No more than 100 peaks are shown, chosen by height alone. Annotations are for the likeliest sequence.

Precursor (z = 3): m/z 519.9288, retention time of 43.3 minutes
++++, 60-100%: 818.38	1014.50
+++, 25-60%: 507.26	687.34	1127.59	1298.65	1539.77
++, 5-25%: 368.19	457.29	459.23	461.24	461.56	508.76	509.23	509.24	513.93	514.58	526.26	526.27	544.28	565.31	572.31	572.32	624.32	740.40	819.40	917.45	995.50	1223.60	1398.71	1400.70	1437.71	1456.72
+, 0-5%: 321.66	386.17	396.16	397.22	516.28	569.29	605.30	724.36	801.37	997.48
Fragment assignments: [(457.29, "y4"), (572.32, "y5 +D"), (687.34, "y6 +N(+0.98)"), (818.38, "y7 +M"), (917.45, "y8 +V"), (459.23, "y8++"), (1014.50, "y9 +P"), (1127.59, "y10 +L"), (1298.65, "y12 +GN"), (1456.72, "y14 +GT"), (544.28, "b6"), (740.40, "b8 +PV"), (801.37, "y7-NH3"), (997.48, "y9-NH3"), (1223.60, "y11-H2O"), (526.26, "b6-H2O"), (516.28, "a6"), (513.93, "prec-H2O+++")]
Candidates, best first:
* TGTGNLPVMN(+0.98)DGKPR, probability 99%
PTMs: deamidation on N10 | Molecular formula: C64H108N20O23S | Theoretical neutral mass: 1556.7617 Da | Intensity explained: 65% | Bonds covered: 9 of 14 | Measured neutral mass: 1556.765 Da | Order not shown by the fragments: G2-T3, G4-N5, G12-R15

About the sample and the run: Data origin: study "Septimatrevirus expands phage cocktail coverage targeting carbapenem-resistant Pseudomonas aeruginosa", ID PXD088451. Septimatrevirus and Pbunavirus phages were isolated and characterized for host range against carbapenem-resistant Pseudomonas aeruginosa, cytotoxicity and cocktail stability. Proteomics was used to characterize a purified phage preparation (virion proteins); a single run is deposited. Enzymatic digestion was performed using trypsin. The instrument in this experiment was timsTOF HT.